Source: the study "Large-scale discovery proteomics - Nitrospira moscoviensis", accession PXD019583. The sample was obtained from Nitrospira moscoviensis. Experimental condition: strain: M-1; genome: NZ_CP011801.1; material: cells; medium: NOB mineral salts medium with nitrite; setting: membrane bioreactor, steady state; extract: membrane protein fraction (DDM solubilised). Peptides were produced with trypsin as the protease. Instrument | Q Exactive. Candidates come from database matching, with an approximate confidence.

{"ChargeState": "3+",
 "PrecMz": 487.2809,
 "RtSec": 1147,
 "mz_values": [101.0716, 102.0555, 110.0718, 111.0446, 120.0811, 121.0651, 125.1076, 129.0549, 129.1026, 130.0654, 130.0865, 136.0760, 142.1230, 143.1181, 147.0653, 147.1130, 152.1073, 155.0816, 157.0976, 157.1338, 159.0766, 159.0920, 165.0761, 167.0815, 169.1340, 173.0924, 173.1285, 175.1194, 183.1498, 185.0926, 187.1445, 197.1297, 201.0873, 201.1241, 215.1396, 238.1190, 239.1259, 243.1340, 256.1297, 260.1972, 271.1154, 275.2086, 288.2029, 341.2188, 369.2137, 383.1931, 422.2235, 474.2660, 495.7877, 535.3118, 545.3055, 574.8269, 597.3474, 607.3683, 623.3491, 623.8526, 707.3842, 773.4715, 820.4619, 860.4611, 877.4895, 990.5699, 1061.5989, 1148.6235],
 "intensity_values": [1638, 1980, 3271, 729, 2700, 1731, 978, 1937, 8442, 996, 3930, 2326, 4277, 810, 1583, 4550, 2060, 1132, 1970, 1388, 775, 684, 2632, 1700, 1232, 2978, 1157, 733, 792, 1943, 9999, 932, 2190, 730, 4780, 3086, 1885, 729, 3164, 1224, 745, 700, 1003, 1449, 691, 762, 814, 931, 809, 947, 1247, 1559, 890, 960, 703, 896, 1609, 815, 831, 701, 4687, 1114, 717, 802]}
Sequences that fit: {"LTPSAIGLGRSPYK": 0.99}
Mods: none
Molecular formula: C66H110N18O19
Protein's organism: Nitrospira moscoviensis
Matched peaks: 129.1026 -> y1-H2O, 130.0865 -> y1-NH3, 136.0760 -> imm(Y), 147.1130 -> y1, 187.1445 -> a2, 197.1297 -> b2-H2O, 215.1396 -> b2, 238.1190 -> internal PSA-H2O, 256.1297 -> internal PSA, 341.2188 -> internal IGLG, 369.2137 -> internal PSAI, 495.7877 -> y9++, 574.8269 -> y11++, 623.3491 -> y12++, 623.8526 -> y12++ 13C, 707.3842 -> y6, 820.4619 -> y7, 860.4611 -> y8-NH3, 877.4895 -> y8, 990.5699 -> y9, 1061.5989 -> y10, 1148.6235 -> y11